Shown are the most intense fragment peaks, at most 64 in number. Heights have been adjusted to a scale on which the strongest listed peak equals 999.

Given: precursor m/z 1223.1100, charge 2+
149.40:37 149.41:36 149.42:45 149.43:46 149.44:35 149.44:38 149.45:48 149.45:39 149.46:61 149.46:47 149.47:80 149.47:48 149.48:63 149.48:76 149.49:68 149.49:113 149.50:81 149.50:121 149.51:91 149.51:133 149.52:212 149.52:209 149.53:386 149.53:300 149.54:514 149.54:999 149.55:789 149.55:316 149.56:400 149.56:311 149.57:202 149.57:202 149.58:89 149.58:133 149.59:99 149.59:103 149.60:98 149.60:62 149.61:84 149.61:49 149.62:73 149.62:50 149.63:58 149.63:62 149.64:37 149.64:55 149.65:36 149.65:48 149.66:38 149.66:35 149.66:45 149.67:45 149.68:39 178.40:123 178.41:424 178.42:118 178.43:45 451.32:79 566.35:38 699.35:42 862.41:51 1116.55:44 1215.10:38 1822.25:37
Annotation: y1 at 451.32 | y2 at 566.35 | b3 at 699.35 | b4 at 862.41
Rank 1: [TMTpro]-C[Carbamidomethyl]YAYIETSSNSADIDK[TMTpro], 0.90
Modifications: a TMTpro tag on the N-terminus, carbamidomethylation on C1 and a TMTpro tag on K16
Formula: C93[13C]14H167N21[15N]4O37S
Calculated mass: 2444.2027 Da
Share of listed intensity explained: 2%
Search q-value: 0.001
Precursor neutral mass: 2444.205 Da

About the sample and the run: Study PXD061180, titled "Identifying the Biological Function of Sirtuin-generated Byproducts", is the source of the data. Species sampled: Homo sapiens. Sample details: strain: HCT116; material: cell lysate; extract: soluble fraction after 48-58 °C heat gradient; multiplexed treatments: water control, O-acetyl-ADP-ribose, ADP-ribose, nicotinamide, NAD, AMP (1 mM each). Proteins were cut into peptides with trypsin. Instrument: Orbitrap Fusion Lumos (fragmentation by HCD).